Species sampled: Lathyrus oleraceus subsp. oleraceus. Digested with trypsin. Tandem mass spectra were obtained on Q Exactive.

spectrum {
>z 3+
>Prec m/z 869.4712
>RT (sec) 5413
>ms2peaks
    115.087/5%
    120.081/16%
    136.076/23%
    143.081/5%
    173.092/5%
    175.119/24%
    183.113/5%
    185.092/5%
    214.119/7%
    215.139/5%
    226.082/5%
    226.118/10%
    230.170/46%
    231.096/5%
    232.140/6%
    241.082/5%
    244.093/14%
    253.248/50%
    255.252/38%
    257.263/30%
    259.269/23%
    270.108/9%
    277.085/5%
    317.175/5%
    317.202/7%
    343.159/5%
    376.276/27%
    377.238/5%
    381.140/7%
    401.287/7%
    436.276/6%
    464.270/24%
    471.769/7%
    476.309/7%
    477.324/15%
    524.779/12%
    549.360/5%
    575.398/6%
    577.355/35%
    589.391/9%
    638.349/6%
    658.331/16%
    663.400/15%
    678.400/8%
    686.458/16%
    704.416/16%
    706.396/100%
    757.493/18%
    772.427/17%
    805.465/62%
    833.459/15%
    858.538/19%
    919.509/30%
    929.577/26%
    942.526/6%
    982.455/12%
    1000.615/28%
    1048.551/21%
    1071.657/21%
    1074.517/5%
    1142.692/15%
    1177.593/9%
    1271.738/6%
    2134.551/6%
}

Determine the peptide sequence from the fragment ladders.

With m/z 869.4712 and charge 3+, the precursor has a neutral mass of 2605.392 Da.

Start at 19.018 (water plus a proton) and follow the y series from the C-terminus:
y1 175.119: +156.101 = R
y3 401.287: +226.168 = tentatively L/I + L/I
y(n) 686.458: +285.171 = a gap of unknown composition
y(n) 757.493: +71.035 = A
y(n) 858.538: +101.045 = T
y(n) 929.577: +71.039 = A
y(n) 1000.615: +71.038 = A
y(n) 1071.657: +71.042 = A
y(n) 1142.692: +71.035 = A
y(n) 1271.738: +129.046 = E
Beyond the last y ion, up to the whole peptide (MH+): 1334.66 = a gap of unknown composition

Reading the b ions from the N-terminus, with a proton (1.007) as the start:
b1 317.202: +316.195 = S with the terminal +229.16
b2 464.270: +147.068 = F
b3 577.355: +113.085 = L/I
b4 706.396: +129.041 = E
b5 805.465: +99.069 = V
b6 919.509: +114.044 = N
b7 1048.551: +129.042 = E
b8 1177.593: +129.042 = E

Across the two ladders, b 1177.593 to the complement of y 1271.738: 158.08 = a gap, perhaps A + S, or G + T

So far the sequence reads (tmt)-SFLEVNEE<gap 158.08>EAAAATA<gap 285.171><gap 226.168>R, with masses in place of the unread parts. Each L may be isoleucine.

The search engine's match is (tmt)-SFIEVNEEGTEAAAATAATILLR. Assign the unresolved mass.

Gap 158.08 -> GT (158.069)
Gap 285.171 -> ATI (285.169)
Gap 226.168 -> LL (226.168)
Its calculated mass is 2605.380 Da, and the precursor gives 2605.392.

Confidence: very strong, 99%
Peak assignments: 706.396 = b4 | 805.465 = b5 | 230.170 = whole tag | 577.355 = b3 | 919.509 = b6 | 1000.615 = y10 | 929.577 = y9 | 464.270 = b2 | 175.119 = y1 | 1048.551 = b7 | 1071.657 = y11 | 858.538 = y8 | 757.493 = y7 | 686.458 = y6 | 120.081 = Imm-F | 1142.692 = y12 | 244.093 = int. NE | 1177.593 = b8 | 678.400 = a4 | 401.287 = y3 | 214.119 = int. VN | 317.202 = b1 | 1271.738 = y13 | 436.276 = a2 | 173.092 = int. AT | 143.081 = int. AA | 549.360 = a3 | 343.159 = int. EVN | 215.139 = int. TI | 226.082 = int. NE-H2O | 115.087 = int. AA-CO | 231.096 = int. TE